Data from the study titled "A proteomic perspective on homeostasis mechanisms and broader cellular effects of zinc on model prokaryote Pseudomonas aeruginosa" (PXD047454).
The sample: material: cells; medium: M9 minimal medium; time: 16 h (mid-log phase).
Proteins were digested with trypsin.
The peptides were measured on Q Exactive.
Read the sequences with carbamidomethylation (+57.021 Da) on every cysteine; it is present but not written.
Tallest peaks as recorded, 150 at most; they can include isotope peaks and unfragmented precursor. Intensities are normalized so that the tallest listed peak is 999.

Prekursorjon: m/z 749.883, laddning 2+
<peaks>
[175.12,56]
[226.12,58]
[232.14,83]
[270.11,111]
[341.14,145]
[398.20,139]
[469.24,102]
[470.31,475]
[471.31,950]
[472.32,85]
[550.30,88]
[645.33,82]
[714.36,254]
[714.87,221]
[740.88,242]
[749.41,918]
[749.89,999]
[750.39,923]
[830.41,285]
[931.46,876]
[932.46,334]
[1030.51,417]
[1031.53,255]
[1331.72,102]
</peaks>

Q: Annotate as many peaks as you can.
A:
175.12  y1
232.14  y2
645.33  y6
830.41  y9
931.46  y10
1030.51  y11
714.36  y15++
226.12  b3
341.14  b4
469.24  b5
550.30  b6-H2O
740.88  parent-H2O++
749.89  parent++
270.11  internal-PGD
398.20  internal-PGDK
714.87  y15++ iso1
750.39  parent++ iso1
932.46  y10 iso1

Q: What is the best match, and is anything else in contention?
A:
1) APGDKVTGGAINGEGR (0.99)

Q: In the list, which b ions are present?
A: b3, b4 and b5.

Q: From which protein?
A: P-type Cu(2+) transporter (PA3920, Q9HX93), residues 350 to 365.

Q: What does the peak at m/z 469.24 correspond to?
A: The peak at m/z 469.24 comes from b5, that is, the first 5 residues (APGDK), charge 1+.

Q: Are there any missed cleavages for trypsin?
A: Uncut after K5; total 1.